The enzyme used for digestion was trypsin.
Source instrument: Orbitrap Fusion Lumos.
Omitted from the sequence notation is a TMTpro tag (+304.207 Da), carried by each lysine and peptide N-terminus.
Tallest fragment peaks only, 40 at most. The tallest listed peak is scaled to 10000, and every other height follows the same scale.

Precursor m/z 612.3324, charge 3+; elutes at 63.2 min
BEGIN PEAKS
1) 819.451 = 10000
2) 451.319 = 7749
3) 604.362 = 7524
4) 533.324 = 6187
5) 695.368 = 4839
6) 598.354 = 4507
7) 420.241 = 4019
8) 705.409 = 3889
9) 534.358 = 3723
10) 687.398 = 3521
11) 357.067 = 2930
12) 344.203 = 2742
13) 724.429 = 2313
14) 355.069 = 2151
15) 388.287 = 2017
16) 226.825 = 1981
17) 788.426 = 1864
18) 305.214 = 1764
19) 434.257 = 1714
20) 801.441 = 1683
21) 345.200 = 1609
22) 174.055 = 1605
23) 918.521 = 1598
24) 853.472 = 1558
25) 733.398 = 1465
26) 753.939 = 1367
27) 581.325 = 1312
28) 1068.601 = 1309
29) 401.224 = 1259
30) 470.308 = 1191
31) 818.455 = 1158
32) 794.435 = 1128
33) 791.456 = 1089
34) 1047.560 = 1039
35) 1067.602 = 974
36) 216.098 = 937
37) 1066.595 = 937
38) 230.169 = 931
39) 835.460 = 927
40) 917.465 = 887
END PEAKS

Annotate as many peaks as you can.
m/z 216.098: int(TN)
m/z 305.214: intact tag
m/z 420.241: b1
m/z 451.319: y1
m/z 533.324: b2
m/z 534.358: y2-CH4SO
m/z 581.325: y2-NH3
m/z 598.354: y2
m/z 604.362: b3
m/z 687.398: b4-H2O
m/z 705.409: b4
m/z 724.429: y3-CH4SO
m/z 788.426: y3
m/z 791.456: a5
m/z 801.441: b5-H2O
m/z 819.451: b5
m/z 853.472: y4-CH4SO
m/z 917.465: y4
m/z 918.521: b6
m/z 1047.560: b7

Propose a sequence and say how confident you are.
DIATNVEW[Trp->Kynurenin]M[Oxidation]K
How sure: 90%

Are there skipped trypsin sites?
Missed cleavages: none.

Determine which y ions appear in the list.
y1, y2, y3 and y4.